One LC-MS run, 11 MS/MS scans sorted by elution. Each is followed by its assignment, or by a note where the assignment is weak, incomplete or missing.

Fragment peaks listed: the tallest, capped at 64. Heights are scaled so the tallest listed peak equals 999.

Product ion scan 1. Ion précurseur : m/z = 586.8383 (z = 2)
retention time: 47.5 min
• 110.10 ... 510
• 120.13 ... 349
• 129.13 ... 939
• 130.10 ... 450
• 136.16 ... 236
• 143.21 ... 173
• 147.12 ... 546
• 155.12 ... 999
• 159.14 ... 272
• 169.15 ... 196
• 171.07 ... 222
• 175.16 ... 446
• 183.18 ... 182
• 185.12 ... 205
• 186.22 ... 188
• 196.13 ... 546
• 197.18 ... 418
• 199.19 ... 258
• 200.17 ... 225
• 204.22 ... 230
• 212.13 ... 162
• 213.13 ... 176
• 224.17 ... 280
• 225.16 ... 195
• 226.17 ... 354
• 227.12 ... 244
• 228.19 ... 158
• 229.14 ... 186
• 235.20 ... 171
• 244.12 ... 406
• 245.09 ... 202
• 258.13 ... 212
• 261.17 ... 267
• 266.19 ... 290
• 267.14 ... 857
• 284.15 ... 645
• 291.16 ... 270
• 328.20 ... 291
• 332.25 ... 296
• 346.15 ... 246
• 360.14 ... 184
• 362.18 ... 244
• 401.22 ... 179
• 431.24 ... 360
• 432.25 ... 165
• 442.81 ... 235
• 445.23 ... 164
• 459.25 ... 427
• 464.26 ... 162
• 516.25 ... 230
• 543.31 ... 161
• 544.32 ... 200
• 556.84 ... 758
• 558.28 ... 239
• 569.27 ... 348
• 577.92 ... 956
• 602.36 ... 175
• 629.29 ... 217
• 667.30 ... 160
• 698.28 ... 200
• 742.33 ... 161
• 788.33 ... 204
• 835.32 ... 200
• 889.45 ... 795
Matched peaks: 120.13 (imm(F)), 129.13 (y1-H2O), 147.12 (y1), 261.17 (y2), 266.19 (b2-H2O), 267.14 (b2-NH3), 284.15 (b2), 332.25 (y3), 346.15 (y6^2), 431.24 (y4), 445.23 (y8^2), 464.26 (b4-H2O), 544.32 (y5), 577.92 (prec-H2O^2), 629.29 (b5), 742.33 (b6), 889.45 (y8)
Match: (+26)-EKPTFLVANK, probability 50%

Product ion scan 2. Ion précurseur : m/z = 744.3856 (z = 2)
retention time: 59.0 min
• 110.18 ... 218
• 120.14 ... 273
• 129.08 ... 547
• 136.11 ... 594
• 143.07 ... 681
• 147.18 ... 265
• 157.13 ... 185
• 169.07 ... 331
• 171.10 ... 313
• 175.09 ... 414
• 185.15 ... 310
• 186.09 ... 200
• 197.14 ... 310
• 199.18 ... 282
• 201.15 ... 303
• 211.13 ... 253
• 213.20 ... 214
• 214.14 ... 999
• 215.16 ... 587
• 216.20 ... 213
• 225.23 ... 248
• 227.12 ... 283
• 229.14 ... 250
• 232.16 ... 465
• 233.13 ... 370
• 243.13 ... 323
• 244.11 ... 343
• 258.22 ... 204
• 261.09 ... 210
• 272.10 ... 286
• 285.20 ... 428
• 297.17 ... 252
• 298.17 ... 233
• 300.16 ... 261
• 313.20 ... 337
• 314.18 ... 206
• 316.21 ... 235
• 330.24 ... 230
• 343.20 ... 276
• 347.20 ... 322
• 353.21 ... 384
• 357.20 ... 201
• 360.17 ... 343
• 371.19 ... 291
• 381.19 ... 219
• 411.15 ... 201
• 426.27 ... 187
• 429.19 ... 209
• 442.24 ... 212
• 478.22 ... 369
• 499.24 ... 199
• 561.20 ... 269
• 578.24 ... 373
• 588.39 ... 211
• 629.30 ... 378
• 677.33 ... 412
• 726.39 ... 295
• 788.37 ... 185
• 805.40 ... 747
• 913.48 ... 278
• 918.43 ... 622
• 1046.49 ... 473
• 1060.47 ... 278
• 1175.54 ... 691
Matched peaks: 143.07 (b2), 157.13 (y1-H2O), 175.09 (y1), 214.14 (b3), 285.20 (a4 or y2-H2O), 313.20 (b4), 343.20 (y3-NH3), 360.17 (y3), 442.24 (b5), 561.20 (y4-NH3), 578.24 (y4), 588.39 (y9^2), 677.33 (y5), 788.37 (y6-NH3), 805.40 (y6), 918.43 (y7), 1046.49 (y8), 1175.54 (y9)
Match: AAAVEQLQVW(diox)GQR, probability 90%
Formula: C64H102N20O21 | Monoisotopic mass: 1486.7528 Da | Bond coverage: 10 of 12 | Order not fixed by the main ion series: G11-Q12

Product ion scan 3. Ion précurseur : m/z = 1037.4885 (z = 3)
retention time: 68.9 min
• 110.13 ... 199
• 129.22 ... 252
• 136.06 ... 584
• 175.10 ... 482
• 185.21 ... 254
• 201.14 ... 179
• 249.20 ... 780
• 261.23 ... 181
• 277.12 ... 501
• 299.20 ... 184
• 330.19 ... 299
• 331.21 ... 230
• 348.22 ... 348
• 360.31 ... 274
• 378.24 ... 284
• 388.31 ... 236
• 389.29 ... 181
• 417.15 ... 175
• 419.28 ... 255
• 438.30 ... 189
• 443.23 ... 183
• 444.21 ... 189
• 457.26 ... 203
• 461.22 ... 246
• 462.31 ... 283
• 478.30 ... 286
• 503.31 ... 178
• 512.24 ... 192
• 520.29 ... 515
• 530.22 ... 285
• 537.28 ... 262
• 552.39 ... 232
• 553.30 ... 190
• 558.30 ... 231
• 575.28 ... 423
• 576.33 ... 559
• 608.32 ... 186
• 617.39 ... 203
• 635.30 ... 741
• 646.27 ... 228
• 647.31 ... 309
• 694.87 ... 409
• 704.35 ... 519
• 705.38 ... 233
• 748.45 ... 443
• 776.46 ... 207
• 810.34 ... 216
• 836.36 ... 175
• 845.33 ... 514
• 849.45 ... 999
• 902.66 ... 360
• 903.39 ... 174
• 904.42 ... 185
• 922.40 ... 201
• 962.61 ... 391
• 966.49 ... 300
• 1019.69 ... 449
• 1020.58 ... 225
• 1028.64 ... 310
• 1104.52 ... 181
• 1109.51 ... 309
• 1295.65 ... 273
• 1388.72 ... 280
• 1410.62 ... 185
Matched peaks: 136.06 (imm(Y)), 175.10 (y1), 438.30 (b5-H2O), 512.24 (y4-H2O), 530.22 (y4), 537.28 (y9^2), 558.30 (y15^3), 836.36 (y15^2), 902.66 (b9), 903.39 (y7), 922.40 (b17-H2O^2), 1410.62 (y12)
Match: DAGLVPYSVMM(ox)EQSSSYSSGIELMRQAR via the M+2 peak, probability 30% or DAGLVPYSVM(ox)MEQSSSYSSGIELMRQAR via the M+2 peak, probability 25%

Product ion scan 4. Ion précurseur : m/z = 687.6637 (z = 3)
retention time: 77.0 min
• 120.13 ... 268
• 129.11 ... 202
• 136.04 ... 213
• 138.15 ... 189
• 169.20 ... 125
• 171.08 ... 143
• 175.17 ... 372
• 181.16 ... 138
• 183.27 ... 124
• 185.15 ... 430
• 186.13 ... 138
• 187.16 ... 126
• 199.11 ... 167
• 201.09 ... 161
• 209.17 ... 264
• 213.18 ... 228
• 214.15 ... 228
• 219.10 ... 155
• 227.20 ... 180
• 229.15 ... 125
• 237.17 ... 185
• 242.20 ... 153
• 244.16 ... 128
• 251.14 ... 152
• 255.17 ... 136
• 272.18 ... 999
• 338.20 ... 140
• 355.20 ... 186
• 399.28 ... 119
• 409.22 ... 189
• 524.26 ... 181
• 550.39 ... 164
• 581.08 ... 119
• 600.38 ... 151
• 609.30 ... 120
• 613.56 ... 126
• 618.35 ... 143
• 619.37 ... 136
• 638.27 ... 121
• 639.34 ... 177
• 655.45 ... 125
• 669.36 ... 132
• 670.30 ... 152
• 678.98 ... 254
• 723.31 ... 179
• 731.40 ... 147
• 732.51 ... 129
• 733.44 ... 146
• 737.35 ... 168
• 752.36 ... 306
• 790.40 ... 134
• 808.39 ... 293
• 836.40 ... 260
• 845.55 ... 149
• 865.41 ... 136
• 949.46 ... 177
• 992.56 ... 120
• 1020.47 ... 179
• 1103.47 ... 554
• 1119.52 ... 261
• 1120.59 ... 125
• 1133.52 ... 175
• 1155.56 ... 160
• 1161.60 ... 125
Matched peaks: 136.04 (imm(Y)), 175.17 (y1), 181.16 (a2), 209.17 (b2), 227.20 (y3^2), 272.18 (y2-H2O), 524.26 (y4), 638.27 (b6), 639.34 (y5), 655.45 (b13^2), 737.35 (b7), 752.36 (y6), 790.40 (b8-H2O), 808.39 (b8), 865.41 (y7), 949.46 (y8-NH3)
Match: HAN(deam)PC(cam)GVAVSTTILDAYDR, probability 95%
Formula: C87H137N25O31S | Monoisotopic mass: 2059.9633 Da | Bond coverage: 10 of 18 | Order not fixed by the main ion series: H1-A2, N3-G6, V9-T12, Y17-D18

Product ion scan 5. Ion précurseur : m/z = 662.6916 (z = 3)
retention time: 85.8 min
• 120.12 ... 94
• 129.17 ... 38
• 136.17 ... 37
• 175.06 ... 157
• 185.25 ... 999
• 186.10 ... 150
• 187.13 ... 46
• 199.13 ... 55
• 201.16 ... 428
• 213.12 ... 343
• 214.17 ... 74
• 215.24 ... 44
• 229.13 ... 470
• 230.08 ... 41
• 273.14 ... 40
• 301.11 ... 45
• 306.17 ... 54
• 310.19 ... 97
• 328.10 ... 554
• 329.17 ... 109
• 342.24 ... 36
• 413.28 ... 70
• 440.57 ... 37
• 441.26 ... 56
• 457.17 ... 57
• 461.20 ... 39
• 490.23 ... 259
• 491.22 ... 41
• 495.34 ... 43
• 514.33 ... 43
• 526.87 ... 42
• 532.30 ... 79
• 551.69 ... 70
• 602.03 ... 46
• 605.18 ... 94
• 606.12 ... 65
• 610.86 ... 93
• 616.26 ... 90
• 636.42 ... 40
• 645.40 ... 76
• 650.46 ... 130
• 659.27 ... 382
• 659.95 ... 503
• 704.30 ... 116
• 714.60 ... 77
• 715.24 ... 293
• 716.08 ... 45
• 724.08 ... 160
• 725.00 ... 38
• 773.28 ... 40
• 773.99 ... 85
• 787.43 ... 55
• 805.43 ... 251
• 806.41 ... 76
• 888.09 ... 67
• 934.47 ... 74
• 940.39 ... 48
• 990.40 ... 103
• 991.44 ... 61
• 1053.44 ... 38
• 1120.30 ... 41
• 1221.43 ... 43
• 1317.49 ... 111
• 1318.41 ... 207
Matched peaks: 175.06 (y1), 185.25 (a2), 213.12 (b2), 306.17 (y2), 310.19 (b3-H2O), 328.10 (b3), 441.26 (b4), 490.23 (y4), 491.22 (y4 iso1), 605.18 (y5), 610.86 (y10^2), 650.46 (y11-H2O^2), 659.27 (y11^2), 704.30 (y6), 715.24 (y12-NH3^2 or y12-H2O^2), 724.08 (y12^2), 773.28 (y13^2), 787.43 (y7-H2O), 805.43 (y7), 806.41 (y7 iso1), 990.40 (y8), 991.44 (y8 iso1), 1317.49 (y11)
Match: LVDIVEPTEK(cam)TVDALMR, probability 90%
Formula: C86H148N22O29S | Monoisotopic mass: 1985.0503 Da | Bond coverage: 13 of 16 | Order not fixed by the main ion series: L1-V2, T8-E9, A14-L15

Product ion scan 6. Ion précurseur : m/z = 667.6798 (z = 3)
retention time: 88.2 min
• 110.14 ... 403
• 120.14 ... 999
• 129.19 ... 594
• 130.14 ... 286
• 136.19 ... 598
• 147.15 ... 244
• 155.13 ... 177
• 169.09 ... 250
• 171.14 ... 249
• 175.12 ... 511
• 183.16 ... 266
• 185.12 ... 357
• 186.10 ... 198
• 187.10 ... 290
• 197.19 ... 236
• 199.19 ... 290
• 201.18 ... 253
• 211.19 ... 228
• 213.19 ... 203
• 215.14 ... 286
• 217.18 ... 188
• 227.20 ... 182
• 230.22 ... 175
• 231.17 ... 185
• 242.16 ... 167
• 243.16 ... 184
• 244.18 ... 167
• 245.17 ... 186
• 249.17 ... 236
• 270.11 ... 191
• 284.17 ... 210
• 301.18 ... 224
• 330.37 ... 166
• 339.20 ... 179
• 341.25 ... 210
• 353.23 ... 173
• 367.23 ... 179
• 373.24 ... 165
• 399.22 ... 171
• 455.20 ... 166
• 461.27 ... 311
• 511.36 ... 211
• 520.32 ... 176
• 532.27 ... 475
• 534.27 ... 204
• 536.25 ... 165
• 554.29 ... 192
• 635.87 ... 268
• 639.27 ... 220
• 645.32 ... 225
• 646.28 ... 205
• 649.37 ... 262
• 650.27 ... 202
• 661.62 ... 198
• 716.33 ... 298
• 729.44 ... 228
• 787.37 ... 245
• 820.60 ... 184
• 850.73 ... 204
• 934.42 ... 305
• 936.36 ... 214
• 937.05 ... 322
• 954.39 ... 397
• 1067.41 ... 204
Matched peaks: 110.14 (imm(H)), 120.14 (imm(F)), 136.19 (imm(Y)), 175.12 (y1), 231.17 (y4^2), 301.18 (b2), 461.27 (y4), 511.36 (b4), 532.27 (y5), 534.27 (b9^2), 639.27 (y12^2), 645.32 (y6), 661.62 (prec-H2O^3), 716.33 (y7), 787.37 (y8), 934.42 (y9), 936.36 (b8-H2O), 954.39 (b8), 1067.41 (b9)
Match: HYPLE(me)ADNIFAAIAATNR, probability 75% or HYPLEAD(me)NIFAAIAATNR, probability 10%

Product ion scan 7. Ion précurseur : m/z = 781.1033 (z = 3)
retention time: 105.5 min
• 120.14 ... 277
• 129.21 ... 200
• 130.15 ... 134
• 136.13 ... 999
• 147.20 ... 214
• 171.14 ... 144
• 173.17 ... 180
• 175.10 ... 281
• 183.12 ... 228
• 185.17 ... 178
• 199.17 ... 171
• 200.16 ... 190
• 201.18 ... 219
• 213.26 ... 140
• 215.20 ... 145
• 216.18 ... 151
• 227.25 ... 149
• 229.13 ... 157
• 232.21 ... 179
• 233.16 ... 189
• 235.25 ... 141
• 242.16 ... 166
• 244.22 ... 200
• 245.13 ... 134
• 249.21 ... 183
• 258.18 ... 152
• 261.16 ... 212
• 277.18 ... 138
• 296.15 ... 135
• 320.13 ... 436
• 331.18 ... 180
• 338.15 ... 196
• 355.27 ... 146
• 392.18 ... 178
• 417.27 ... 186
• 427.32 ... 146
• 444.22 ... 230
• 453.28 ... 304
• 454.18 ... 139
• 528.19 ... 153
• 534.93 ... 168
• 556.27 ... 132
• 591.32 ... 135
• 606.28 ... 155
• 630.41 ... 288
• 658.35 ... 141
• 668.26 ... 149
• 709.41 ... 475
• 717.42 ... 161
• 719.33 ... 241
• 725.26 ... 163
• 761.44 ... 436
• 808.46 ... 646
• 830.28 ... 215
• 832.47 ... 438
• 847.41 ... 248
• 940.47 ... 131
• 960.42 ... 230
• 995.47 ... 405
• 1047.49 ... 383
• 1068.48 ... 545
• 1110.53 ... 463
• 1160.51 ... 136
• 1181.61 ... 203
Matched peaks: 120.14 (imm(F)), 136.13 (imm(Y)), 147.20 (y1), 355.27 (b6^2), 453.28 (b8^2 or a4), 534.93 (b9^2), 591.32 (b10^2), 606.28 (y5), 709.41 (b6), 719.33 (y6), 808.46 (b7), 847.41 (y7), 960.42 (y8 or b17^2), 1047.49 (y9), 1068.48 (b9), 1160.51 (y10), 1181.61 (b10)
Match: RPQVLDVPYLLSIQLD(-h2o)SFQK, probability 55% or RPQVLDVPYLLSIQLDS(-h2o)FQK, probability 30%

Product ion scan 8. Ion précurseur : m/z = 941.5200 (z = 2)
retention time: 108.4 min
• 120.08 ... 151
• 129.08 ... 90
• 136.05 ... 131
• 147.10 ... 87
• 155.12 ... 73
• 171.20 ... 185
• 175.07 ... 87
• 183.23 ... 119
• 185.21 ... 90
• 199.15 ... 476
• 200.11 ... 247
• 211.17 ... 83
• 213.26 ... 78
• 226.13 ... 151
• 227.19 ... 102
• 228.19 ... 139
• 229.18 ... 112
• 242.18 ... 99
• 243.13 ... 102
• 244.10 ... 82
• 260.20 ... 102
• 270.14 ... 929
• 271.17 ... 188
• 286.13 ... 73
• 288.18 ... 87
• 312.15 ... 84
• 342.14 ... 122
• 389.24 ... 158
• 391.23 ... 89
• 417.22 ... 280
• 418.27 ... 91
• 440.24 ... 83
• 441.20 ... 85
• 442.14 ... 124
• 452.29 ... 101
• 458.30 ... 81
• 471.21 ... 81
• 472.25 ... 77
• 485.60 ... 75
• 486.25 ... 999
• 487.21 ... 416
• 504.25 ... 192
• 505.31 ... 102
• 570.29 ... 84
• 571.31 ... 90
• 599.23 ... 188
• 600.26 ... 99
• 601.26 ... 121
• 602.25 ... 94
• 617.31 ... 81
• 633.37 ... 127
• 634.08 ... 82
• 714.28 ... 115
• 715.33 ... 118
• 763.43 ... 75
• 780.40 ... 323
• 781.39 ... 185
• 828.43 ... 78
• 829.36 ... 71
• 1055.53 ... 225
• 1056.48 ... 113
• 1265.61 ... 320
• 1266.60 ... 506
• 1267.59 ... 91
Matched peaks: 120.08 (imm(F)), 129.08 (y1-H2O), 147.10 (y1), 171.20 (a2), 199.15 (b2), 242.18 (a3 or y2-H2O), 243.13 (y2-NH3), 260.20 (y2), 270.14 (b3), 389.24 (y3), 417.22 (b4), 418.27 (b4 iso1), 486.25 (y4), 487.21 (y4 iso1), 504.25 (b5), 599.23 (b6-H2O), 600.26 (b6-H2O iso1), 601.26 (y5), 617.31 (b6), 633.37 (y11^2), 714.28 (y6 or b7), 828.43 (y7), 1055.53 (y9), 1056.48 (y9 iso1), 1265.61 (y11)
Match: (+26)-TAAFSLPLLNNLDPELK, probability 90%
Monoisotopic mass: 1881.0248 Da | Bond coverage: 12 of 16 | Order not fixed by the main ion series: T1-A2, P7-L8, L9-N10, N11-L12

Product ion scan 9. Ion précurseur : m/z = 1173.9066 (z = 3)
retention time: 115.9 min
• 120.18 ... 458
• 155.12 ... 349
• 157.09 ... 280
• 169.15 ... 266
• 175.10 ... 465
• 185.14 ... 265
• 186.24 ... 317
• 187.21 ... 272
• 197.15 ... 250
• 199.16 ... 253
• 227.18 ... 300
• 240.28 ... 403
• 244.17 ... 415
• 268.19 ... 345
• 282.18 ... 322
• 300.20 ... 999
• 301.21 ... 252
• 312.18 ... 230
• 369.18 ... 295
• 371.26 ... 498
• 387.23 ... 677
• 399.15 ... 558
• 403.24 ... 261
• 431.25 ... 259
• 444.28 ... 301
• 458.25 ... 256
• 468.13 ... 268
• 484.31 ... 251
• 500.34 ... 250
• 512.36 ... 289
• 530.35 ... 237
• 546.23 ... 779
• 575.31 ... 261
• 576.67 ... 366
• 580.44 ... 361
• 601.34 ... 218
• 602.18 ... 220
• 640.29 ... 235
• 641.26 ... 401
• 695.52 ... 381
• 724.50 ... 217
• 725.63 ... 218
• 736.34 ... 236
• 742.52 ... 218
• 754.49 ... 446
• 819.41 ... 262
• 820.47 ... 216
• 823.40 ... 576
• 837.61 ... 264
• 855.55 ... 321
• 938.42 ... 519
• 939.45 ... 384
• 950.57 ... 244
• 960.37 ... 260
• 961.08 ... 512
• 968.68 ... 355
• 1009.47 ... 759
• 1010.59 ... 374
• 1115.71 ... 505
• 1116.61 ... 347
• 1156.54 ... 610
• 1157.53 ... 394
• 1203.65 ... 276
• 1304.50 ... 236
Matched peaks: 120.18 (imm(F)), 157.09 (y1-H2O), 175.10 (y1), 199.16 (a2), 227.18 (b2), 580.44 (y4), 602.18 (b11^2), 641.26 (b6), 695.52 (y5), 754.49 (b7), 823.40 (y6), 837.61 (b8-H2O), 855.55 (b8), 938.42 (y7), 939.45 (y7 iso1), 950.57 (b9-H2O), 960.37 (y16^2), 968.68 (b9), 1009.47 (y8), 1010.59 (y8 iso1), 1115.71 (b10), 1116.61 (b10 iso1), 1156.54 (y9), 1157.53 (y9 iso1)
Match: LLK(cam)GGDITLFSPSDVPGLYDAFFADQDEFER, probability 70%

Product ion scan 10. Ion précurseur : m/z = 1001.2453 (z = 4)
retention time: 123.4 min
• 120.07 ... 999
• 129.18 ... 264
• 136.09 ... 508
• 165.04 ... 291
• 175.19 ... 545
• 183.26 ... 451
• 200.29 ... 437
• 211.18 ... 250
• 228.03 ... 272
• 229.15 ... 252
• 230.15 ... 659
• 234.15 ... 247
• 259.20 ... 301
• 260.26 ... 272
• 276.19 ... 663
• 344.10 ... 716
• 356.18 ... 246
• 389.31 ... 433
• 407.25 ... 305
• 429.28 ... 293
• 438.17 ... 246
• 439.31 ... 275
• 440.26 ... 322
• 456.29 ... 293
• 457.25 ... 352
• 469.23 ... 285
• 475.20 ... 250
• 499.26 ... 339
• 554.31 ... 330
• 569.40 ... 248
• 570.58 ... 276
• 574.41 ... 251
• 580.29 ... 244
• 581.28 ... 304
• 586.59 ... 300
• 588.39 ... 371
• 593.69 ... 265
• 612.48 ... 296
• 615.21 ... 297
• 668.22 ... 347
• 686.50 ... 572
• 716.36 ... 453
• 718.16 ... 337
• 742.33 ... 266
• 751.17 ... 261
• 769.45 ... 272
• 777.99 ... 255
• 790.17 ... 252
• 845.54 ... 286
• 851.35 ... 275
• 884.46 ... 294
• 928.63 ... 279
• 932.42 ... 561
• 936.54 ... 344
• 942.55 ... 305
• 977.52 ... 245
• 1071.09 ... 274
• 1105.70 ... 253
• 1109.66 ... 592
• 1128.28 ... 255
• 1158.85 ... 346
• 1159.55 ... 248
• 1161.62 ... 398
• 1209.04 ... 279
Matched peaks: 120.07 (imm(F)), 136.09 (imm(Y)), 175.19 (y1), 276.19 (y2), 389.31 (y3), 581.28 (y10^2), 588.39 (y5), 686.50 (y12^2), 716.36 (y6), 845.54 (y7), 928.63 (y17^2), 932.42 (y8), 1109.66 (b19^2), 1161.62 (y10)
Match: FQ(deam)AANLQVHNIYAEYVHFADLNAPLNDSEQAQLTR, probability 20% or FQAANLQVHNIYAEYVHFADLNAPLNDSEQAQLTR via the M+1 peak, probability 15% or FQAANLQVHNIYAEYVHFADLN(deam)APLNDSEQAQLTR, probability 15% or FQAANLQVHN(deam)IYAEYVHFADLNAPLNDSEQAQLTR, probability 10%

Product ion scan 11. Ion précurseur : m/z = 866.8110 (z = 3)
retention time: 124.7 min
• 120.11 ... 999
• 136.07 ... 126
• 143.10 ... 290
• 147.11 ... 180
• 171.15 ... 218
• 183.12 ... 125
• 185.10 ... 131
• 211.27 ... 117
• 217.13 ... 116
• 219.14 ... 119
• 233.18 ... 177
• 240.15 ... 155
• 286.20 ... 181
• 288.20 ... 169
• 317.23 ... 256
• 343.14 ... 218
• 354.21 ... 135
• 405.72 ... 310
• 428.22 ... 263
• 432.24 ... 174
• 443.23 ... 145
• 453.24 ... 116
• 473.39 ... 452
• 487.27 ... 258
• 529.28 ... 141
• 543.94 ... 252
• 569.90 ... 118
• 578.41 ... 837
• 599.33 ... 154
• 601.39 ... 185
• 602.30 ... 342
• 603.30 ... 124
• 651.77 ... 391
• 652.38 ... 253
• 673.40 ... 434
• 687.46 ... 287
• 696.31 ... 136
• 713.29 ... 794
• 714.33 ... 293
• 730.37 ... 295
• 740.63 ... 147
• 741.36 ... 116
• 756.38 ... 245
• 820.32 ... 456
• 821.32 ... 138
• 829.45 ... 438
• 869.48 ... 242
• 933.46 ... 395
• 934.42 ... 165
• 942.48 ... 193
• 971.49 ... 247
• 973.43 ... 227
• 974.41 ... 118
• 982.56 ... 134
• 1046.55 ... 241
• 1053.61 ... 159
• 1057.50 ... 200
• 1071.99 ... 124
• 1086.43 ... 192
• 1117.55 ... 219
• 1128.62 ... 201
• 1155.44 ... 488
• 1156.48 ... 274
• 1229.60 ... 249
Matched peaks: 120.11 (imm(F)), 143.10 (a2), 171.15 (b2), 286.20 (b3 or y2-H2O), 343.14 (b4), 428.22 (a5), 529.28 (y9^2), 601.39 (y5), 730.37 (y6), 829.45 (y7), 942.48 (y8), 971.49 (y17^2), 1057.50 (y9), 1071.99 (y19^2), 1128.62 (y10 or y20^2), 1229.60 (y11)
Match: GLDGINSPVAK(cam)FLTADIVEAILER, probability 60%

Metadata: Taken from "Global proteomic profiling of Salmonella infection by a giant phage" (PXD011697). Derived from Salmonella phage SPN3US. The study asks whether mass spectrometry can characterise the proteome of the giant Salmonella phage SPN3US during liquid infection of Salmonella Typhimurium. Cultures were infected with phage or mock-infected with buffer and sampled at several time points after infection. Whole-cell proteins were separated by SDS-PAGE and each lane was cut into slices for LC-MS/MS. Sample details: material: cells; medium: M9CA medium with glucose. Proteins were subjected to digestion with trypsin. Analysis was carried out on Orbitrap Fusion Lumos. Fragments were measured at unit resolution, so match them within 0.5 m/z.